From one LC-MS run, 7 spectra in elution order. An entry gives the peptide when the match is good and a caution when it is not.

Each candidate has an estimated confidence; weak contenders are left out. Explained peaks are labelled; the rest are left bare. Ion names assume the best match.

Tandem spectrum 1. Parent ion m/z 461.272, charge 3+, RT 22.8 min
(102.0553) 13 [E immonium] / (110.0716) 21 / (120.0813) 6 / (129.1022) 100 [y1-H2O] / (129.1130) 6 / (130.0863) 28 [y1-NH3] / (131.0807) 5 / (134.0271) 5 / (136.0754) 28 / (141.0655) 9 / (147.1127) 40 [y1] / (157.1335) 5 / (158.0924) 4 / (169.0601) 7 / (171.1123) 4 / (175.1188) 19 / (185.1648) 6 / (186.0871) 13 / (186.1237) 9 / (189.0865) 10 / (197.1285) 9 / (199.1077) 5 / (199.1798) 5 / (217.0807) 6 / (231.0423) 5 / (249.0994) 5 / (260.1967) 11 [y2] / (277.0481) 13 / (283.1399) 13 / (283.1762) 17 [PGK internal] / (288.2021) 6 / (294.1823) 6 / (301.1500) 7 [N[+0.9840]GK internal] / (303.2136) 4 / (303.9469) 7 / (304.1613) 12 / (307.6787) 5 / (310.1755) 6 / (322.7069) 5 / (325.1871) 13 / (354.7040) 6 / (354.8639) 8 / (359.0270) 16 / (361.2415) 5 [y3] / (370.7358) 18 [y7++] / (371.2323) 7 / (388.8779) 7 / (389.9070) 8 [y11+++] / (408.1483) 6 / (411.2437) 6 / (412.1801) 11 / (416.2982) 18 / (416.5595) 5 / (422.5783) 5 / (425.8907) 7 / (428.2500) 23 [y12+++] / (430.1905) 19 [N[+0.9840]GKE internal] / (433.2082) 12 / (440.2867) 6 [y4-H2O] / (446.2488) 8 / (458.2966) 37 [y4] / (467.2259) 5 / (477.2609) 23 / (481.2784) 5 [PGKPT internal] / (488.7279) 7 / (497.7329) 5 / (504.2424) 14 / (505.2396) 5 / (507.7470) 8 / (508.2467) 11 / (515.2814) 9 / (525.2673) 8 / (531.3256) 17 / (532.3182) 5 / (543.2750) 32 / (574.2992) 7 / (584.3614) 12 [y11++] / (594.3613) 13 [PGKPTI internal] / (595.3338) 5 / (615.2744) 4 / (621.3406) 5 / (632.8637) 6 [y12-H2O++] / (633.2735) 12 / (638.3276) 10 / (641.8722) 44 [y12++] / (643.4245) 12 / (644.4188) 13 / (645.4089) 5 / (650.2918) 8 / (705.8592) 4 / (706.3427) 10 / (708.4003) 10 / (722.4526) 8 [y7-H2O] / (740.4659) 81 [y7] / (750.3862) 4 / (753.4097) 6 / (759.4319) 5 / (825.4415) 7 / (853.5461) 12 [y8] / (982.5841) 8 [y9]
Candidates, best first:
  VN[+0.9840]GKELPGKPTIK | confident

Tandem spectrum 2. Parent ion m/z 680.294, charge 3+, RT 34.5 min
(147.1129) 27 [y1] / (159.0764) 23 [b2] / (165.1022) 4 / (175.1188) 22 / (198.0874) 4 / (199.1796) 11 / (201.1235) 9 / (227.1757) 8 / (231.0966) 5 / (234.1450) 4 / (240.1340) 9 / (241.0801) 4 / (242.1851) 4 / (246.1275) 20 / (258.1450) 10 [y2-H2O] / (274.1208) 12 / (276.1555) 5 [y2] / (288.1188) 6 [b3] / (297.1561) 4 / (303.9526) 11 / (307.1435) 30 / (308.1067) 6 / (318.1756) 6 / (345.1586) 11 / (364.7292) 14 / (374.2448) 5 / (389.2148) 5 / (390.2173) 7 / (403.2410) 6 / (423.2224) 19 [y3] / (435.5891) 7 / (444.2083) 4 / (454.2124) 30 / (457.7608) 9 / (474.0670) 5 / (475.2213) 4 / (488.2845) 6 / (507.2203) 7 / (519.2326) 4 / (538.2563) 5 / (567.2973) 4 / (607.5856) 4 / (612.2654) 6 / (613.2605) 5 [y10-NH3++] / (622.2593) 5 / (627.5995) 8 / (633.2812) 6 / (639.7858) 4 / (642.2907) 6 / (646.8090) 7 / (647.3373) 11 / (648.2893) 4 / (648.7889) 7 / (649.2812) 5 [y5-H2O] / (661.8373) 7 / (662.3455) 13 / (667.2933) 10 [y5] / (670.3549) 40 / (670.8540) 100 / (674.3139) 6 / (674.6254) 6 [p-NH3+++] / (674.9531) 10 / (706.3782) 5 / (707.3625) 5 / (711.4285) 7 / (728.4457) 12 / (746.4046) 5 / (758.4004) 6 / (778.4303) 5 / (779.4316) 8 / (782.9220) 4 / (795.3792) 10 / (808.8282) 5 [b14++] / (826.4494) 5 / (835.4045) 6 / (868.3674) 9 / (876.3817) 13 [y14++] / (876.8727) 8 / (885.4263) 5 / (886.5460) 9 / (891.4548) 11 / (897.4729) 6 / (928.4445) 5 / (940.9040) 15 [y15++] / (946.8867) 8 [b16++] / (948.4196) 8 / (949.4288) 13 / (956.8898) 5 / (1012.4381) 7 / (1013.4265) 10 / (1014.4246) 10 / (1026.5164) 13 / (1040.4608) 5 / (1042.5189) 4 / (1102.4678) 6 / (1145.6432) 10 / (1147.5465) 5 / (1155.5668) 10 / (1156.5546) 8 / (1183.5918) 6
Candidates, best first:
  SAETEKEMANMKEDFEK, carrying a sodium ion in place of a proton (+21.982 Da) at an undetermined site | fairly confident

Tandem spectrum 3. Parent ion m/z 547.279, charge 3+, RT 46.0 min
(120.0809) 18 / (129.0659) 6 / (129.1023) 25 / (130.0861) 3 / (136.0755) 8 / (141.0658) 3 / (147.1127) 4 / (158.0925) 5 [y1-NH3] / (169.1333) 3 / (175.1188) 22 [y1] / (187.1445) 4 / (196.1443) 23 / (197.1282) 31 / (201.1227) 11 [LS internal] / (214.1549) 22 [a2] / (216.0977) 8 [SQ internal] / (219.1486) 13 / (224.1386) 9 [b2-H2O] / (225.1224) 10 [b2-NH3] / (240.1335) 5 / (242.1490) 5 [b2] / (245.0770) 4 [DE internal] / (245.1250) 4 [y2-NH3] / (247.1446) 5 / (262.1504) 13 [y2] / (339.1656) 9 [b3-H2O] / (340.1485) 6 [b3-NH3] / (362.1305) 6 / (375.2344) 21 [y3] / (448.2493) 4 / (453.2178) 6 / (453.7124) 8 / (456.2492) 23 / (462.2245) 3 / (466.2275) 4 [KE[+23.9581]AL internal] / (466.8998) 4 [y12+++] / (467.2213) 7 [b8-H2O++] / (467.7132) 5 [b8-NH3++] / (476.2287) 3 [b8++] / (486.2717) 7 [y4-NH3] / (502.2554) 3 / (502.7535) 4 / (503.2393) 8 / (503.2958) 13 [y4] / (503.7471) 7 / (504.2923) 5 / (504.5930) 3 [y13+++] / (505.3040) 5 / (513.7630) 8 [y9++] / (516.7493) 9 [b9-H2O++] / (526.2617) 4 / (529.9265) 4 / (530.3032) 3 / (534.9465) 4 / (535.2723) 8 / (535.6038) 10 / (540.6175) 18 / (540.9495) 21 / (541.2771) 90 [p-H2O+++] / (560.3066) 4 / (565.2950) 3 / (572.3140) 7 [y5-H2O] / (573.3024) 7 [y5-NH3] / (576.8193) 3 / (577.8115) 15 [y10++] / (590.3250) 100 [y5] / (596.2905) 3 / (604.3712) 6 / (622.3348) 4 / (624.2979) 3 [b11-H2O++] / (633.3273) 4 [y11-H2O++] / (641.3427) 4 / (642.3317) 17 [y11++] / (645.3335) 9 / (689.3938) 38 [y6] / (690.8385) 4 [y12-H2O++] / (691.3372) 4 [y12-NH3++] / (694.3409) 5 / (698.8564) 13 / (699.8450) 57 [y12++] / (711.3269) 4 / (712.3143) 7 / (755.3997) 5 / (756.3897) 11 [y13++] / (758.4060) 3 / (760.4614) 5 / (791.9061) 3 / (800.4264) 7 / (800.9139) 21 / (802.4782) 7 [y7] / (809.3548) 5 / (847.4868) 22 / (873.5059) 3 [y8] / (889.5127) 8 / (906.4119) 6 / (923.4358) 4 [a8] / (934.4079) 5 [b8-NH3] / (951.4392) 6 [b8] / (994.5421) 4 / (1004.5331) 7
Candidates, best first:
  QLDEKEALVSQLSR with an aluminium ion in place of three protons (+23.958 Da) (unlocalised) | fairly confident

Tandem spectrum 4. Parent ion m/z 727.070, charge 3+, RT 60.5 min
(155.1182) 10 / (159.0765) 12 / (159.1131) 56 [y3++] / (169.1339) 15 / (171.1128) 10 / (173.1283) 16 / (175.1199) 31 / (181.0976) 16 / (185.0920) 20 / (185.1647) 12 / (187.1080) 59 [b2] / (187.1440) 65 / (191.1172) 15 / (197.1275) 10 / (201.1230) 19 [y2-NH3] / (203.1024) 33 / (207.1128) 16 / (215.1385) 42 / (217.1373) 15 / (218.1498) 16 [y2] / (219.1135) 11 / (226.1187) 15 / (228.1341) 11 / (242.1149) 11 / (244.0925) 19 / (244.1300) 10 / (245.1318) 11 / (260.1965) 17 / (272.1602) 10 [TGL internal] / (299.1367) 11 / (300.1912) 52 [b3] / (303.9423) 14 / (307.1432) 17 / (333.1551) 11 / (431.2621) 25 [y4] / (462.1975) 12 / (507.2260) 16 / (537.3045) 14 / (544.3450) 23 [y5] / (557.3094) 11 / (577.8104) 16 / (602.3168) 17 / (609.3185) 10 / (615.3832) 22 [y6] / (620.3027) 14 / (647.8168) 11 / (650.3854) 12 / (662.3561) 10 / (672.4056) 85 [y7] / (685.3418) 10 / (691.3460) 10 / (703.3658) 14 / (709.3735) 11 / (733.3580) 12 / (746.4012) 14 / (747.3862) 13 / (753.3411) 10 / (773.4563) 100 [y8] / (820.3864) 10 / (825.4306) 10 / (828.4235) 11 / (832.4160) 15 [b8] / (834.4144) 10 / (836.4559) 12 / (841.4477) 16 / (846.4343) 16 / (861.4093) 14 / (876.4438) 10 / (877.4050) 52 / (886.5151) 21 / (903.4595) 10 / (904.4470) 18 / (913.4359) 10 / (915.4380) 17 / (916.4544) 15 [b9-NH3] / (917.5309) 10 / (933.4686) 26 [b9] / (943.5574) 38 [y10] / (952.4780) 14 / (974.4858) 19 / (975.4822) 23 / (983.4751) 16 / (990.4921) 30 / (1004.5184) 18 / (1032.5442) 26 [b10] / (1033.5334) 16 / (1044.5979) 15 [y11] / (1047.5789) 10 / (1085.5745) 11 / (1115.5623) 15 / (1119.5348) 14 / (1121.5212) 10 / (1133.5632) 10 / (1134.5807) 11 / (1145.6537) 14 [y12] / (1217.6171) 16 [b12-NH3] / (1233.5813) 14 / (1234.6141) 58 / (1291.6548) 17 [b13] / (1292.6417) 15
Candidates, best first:
  SVLMGTKDTVTTGLTGAINVAK isolated at M+2 | confident

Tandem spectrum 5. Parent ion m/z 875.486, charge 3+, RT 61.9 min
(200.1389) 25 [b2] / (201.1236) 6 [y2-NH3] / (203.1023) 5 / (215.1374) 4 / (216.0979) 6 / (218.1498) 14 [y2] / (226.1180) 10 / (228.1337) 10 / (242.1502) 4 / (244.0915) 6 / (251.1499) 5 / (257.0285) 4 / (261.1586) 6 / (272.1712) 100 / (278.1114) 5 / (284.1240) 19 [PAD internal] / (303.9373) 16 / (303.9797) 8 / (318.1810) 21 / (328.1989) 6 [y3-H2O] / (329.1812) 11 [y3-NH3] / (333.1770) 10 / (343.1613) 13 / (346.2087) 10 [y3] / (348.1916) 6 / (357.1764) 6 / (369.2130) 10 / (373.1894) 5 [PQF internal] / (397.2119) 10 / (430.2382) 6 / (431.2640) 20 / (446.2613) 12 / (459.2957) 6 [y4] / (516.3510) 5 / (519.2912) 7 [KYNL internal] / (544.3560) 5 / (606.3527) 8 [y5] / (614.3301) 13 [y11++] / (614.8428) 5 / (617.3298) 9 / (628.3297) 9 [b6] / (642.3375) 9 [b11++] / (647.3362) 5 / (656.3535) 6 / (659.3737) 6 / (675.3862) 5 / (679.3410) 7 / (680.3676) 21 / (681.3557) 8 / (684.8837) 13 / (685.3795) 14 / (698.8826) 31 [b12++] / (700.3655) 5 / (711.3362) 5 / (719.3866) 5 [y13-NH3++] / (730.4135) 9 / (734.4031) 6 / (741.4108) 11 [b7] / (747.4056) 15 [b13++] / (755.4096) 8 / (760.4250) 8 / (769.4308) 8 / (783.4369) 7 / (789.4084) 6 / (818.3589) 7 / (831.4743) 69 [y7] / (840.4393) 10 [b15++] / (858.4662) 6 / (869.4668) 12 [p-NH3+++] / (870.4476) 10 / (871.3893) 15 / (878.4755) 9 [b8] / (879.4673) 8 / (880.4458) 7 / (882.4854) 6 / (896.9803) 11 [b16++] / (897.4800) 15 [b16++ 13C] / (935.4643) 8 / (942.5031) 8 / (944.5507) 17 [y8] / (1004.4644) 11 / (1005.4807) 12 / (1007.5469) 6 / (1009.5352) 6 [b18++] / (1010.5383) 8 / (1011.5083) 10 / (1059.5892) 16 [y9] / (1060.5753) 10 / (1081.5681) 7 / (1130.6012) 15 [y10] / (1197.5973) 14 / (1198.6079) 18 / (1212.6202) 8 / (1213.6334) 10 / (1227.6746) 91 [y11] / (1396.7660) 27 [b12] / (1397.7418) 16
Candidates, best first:
  AKGEEILHKYNLPADLPQFIQAK isolated at M+1 | confident

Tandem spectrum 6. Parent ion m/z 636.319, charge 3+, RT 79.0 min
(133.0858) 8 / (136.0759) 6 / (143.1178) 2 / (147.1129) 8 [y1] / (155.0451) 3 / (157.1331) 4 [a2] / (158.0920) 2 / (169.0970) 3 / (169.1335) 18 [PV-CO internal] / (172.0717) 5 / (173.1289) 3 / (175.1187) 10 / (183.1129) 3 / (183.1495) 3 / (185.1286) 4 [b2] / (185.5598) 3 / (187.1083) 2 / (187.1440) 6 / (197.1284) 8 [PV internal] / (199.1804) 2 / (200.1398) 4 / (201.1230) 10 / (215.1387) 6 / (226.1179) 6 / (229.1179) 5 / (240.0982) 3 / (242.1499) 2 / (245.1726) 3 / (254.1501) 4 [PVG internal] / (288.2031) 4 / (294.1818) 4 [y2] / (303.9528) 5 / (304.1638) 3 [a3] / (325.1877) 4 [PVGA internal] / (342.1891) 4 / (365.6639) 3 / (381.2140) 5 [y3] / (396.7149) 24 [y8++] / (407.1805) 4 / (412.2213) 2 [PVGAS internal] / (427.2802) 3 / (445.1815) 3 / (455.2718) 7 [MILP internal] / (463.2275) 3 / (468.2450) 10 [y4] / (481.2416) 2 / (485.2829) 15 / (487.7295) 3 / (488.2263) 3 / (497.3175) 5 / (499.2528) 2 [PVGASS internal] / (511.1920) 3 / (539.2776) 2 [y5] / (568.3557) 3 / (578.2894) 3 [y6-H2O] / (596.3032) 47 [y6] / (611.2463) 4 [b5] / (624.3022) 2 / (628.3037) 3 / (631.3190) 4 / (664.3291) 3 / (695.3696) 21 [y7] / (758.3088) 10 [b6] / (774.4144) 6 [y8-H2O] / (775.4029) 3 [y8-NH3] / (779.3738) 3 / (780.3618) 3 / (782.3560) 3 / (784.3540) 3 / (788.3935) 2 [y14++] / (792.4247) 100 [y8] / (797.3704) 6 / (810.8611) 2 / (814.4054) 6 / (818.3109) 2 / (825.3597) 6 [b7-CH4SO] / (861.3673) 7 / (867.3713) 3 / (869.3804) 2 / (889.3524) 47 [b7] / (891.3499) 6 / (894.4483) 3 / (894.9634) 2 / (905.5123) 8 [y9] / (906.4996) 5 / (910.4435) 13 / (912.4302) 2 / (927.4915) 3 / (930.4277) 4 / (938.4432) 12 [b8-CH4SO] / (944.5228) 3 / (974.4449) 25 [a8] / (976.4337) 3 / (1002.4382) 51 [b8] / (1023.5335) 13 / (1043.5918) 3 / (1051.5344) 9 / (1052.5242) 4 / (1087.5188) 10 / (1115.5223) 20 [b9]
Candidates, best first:
  LAM[+15.9949]QEFMILPVGASSFK + a sodium ion in place of a proton (+21.982 Da) (site open) | fairly confident

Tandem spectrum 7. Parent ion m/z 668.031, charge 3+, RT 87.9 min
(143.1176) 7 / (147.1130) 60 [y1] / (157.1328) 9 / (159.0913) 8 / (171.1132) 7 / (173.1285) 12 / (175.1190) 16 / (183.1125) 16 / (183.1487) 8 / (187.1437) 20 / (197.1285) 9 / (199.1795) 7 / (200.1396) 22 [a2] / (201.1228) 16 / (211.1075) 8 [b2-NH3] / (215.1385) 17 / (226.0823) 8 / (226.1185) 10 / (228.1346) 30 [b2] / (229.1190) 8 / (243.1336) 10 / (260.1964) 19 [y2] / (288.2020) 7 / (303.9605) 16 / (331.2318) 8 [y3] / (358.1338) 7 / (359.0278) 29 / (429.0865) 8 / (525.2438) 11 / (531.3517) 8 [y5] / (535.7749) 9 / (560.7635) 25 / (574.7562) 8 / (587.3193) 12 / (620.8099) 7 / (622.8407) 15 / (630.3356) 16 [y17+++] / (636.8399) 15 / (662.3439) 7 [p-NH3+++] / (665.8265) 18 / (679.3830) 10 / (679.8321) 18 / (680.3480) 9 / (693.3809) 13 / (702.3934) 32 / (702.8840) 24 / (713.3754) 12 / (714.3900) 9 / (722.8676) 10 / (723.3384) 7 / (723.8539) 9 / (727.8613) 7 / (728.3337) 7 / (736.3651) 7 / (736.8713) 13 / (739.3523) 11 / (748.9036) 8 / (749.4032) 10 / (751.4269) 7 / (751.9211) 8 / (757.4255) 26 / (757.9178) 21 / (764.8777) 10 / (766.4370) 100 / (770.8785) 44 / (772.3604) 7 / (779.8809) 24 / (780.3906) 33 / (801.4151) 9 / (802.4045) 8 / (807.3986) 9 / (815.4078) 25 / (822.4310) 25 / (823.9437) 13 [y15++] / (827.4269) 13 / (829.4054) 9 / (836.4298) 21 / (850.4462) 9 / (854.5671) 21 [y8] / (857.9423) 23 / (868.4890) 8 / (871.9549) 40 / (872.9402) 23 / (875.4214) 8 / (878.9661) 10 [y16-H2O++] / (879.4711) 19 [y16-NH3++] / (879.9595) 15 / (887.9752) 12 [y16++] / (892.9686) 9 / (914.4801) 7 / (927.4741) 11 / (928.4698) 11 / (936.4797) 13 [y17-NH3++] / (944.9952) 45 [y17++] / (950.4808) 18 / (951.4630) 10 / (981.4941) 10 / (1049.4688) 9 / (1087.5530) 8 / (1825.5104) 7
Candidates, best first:
  INQDPQVMLAPLISIALK, carrying a potassium ion in place of a proton (+37.956 Da) at an undetermined site | tentative

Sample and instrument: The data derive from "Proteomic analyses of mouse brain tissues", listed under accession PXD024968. Sample from Mus musculus. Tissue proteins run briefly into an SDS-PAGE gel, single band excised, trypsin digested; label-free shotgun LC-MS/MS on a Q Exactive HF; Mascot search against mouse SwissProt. Enzyme: trypsin. Acquired on Q Exactive HF with HCD.